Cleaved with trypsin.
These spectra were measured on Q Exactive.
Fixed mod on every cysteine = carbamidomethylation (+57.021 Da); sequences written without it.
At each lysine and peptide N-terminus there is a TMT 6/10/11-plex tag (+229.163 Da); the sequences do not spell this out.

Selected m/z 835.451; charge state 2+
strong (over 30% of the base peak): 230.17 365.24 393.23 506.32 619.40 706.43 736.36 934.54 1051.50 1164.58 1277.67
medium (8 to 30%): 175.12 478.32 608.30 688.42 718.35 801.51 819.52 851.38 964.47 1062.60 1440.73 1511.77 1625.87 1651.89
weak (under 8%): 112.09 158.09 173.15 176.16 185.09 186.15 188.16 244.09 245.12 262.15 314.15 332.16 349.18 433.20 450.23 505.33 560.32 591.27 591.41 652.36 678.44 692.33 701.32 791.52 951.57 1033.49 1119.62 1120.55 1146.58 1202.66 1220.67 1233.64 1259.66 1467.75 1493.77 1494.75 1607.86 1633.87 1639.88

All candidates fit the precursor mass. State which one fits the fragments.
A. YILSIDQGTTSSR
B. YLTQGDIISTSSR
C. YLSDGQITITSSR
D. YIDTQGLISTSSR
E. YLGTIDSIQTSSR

A fits best. Matching b and y ions: 20 for A, 9 for B, 9 for C, 9 for D and 9 for E.

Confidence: almost certain, 99%
Ions assigned: imm R-NH3 (112.09) | y(1)-NH3 (158.09) | y(1) (175.12) | tag ion (230.17) | internal DQ (244.09) | y(2)-NH3 (245.12) | y(2) (262.15) | y(3)-NH3 (332.16) | y(3) (349.18) | a(1) (365.24) | b(1) (393.23) | y(4)-NH3 (433.20) | y(4) (450.23) | a(2) (478.32) | b(2) (506.32) | y(6)-NH3 (591.27) | a(3) (591.41) | y(6) (608.30) | b(3) (619.40) | a(4) (678.44) | b(4)-H2O (688.42) | b(4) (706.43) | y(7)-H2O (718.35) | y(7) (736.36) | a(5) (791.52) | b(5)-H2O (801.51) | b(5) (819.52) | y(8) (851.38) | b(6) (934.54) | y(9) (964.47) | y(10)-H2O (1033.49) | y(10) (1051.50) | b(7) (1062.60) | b(8) (1119.62) | y(11)-H2O (1146.58) | y(11) (1164.58) | b(9)-H2O (1202.66) | b(9) (1220.67) | y(12)-H2O (1259.66) | y(12) (1277.67)